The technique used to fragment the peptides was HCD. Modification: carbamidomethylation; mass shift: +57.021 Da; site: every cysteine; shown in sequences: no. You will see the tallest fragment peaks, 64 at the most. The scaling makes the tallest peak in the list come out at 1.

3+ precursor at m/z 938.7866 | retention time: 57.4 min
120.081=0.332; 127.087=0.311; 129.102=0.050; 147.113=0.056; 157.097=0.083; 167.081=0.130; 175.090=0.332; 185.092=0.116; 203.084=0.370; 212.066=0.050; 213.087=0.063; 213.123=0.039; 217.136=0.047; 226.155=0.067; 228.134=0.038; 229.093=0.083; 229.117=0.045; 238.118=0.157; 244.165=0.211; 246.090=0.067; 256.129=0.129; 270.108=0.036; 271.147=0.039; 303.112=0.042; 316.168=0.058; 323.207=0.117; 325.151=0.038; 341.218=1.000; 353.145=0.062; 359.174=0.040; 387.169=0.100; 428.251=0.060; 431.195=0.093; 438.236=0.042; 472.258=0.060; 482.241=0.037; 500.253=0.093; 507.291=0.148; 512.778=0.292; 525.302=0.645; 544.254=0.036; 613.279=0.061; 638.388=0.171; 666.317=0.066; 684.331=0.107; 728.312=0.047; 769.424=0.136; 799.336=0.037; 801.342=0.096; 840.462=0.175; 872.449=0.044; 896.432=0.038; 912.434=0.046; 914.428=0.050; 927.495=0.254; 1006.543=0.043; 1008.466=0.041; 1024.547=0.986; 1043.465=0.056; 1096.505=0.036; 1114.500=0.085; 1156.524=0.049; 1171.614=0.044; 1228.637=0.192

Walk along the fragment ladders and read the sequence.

Precursor record: m/z 938.7866 | charge 3+ | neutral mass 2813.338 Da.

Take water plus a proton (19.018) as the start and read the y series from the C-terminus:
y1 147.113: +128.095 = K
y2 244.165: +97.052 = P
y3 341.218: +97.053 = P
y4 428.251: +87.033 = S
y5 525.302: +97.051 = P
y6 638.388: +113.086 = L/I
y7 769.424: +131.036 = M
y8 840.462: +71.038 = A
y9 927.495: +87.033 = S
y10 1024.547: +97.052 = P
y11 1171.614: +147.067 = F
y12 1228.637: +57.023 = G
Beyond the last y ion, up to the whole peptide (MH+): 1585.71 = a gap (residues unknown)

Starting from a proton (1.007), the b series reads from the N-terminus:
b2 203.084: +202.077 = a gap that could be A + M, or D + S, or T + T
b3 316.168: +113.084 = L/I
b4 431.195: +115.027 = D
b(n) 801.342: +370.147 = a gap (residues unknown)
b(n) 914.428: +113.086 = L/I
b(n) 1043.465: +129.037 = E
b(n) 1114.500: +71.035 = A

Joining the ladders at b 1114.500 and y 1228.637: 472.22 = a gap (residues unknown)

Partial sequence: {202.077}LD{370.147}LEA{472.22}GFPSAMLPSPPK. I and L are not distinguished.

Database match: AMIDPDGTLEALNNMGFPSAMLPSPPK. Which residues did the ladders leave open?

202.077: AM, 202.078 by calculation
370.147: PDGT, 370.149 by calculation
472.22: LNNM, 472.210 by calculation
Peptide mass: 2813.344 Da (calculated).

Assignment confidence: high
Fragment matches:
- y(3), 341.22
- y(10), 1024.55
- y(5), 525.30
- b(2), 203.08
- imm(F), 120.08
- a(2), 175.09
- y(10)^2+, 512.78
- y(9), 927.50
- y(2), 244.17
- y(12), 1228.64
- y(8), 840.46
- y(6), 638.39
- internal-PSA-18, 238.12
- y(5)-18, 507.29
- y(7), 769.42
- internal-PS-18, 167.08
- internal-PSA, 256.13
- y(3)-18, 323.21
- internal-PS, 185.09
- internal-PSAM, 387.17
- b(8), 801.34
- internal-PSAML, 500.25
- b(4), 431.20
- b(11), 1114.50
- internal-NN, 229.09
- internal-PS-28, 157.10
- y(2)-18, 226.16
- internal-NM, 246.09
- internal-DP, 213.09
- internal-PDGTLE, 613.28
- y(4), 428.25
- b(3), 316.17
- b(10), 1043.47
- y(1), 147.11
- b(9), 914.43
- y(1)-18, 129.10
- internal-ID, 229.12
- y(11), 1171.61
- y(10)-18, 1006.54
- internal-NMG, 303.11
- internal-LN, 228.13
- internal-PDG, 270.11
- b(11)-18, 1096.51